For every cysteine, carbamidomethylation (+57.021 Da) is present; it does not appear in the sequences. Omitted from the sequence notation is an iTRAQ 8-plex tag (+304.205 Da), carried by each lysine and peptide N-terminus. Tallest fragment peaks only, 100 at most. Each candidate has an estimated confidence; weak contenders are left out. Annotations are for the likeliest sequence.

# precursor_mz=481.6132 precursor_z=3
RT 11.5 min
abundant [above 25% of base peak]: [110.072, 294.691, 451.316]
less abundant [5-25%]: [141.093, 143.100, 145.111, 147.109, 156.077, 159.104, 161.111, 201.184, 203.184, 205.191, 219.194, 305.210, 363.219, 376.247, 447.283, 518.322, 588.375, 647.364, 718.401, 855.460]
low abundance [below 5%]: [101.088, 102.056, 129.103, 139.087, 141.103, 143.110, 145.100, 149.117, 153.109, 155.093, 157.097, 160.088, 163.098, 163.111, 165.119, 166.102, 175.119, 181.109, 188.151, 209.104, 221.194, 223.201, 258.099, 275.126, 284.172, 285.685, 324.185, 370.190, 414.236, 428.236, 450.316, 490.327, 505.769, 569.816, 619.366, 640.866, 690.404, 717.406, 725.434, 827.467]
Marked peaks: y1 at 451.316; y2 at 588.375; y2++ at 294.691; y3 at 725.434; y3++ at 363.219; b1 at 376.247; b2 at 447.283; b3 at 518.322; b4 at 647.364; b5 at 718.401; b6 at 855.460; b6++ at 428.236; a3 at 490.327; a4 at 619.366; a5 at 690.404; a6 at 827.467; AH-CO internal at 181.109; AH internal at 209.104; HH internal at 275.126; immonium E at 102.056; immonium H at 110.072; intact tag at 305.210
Putative IDs:
- AAAEAHHK, probability 99%
Molecular formula: C49[13C]14H103N19[15N]2O17
Mass error: -5.1 ppm
Share of listed intensity explained: 66%
Bond coverage: 7 of 7
Protein match: Peridinin-chlorophyll a-binding protein (PCP, A0A2U8YM09)
Observed mass: 1441.818 Da

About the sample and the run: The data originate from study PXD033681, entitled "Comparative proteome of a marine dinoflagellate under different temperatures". Organism: Prorocentrum donghaiense. The proteins underwent trypsin digestion. Precursors were fragmented using HCD; instrument: Q Exactive.